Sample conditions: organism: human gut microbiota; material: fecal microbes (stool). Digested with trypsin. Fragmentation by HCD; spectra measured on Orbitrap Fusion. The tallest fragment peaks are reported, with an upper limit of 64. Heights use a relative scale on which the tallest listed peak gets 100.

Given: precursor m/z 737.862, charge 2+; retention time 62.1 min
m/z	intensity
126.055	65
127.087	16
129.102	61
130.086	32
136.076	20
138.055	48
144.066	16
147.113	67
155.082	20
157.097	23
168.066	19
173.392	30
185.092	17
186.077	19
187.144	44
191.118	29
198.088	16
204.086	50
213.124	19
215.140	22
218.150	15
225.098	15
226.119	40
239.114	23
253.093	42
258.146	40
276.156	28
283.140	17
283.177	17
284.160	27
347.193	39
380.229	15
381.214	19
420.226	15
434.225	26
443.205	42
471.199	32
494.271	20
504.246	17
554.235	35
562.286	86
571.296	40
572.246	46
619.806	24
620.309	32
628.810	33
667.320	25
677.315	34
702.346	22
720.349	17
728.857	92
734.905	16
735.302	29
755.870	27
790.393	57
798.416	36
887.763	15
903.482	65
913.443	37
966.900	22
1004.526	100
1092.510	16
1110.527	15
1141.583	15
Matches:
- AFDHTILDQSAEK [0.99]
Formula: C64H99N17O23 | Bonds covered: 12 of 12 | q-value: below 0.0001 | Order not shown by the fragments: none
Fragment assignments: y(9) = 1004.526, prec-18^2 = 728.857, y(5) = 562.286, y(1) = 147.113, y(8) = 903.482, y(1)-18 = 129.102, y(7) = 790.393, b(5) = 572.246, TI-28 internal = 187.144, DH internal = 253.093, a(4) = 443.205, y(10)^2 = 571.296, y(2)-18 = 258.146, y(3) = 347.193, b(8) = 913.443, b(7) = 798.416, b(5)-18 = 554.235, y(6) = 677.315, y(11)^2 = 628.810, y(1)-17 = 130.086, b(4) = 471.199, y(11)-18^2 13C = 620.309, a(2) = 191.118, y(2) = 276.156, y(4) = 434.225, b(6)-18 = 667.320, y(11)-18^2 = 619.806, HT internal = 239.114, TI internal = 215.140, y(12)^2 = 702.346, y(10) = 1141.583, DH-28 internal = 225.098, b(10)-18 = 1110.527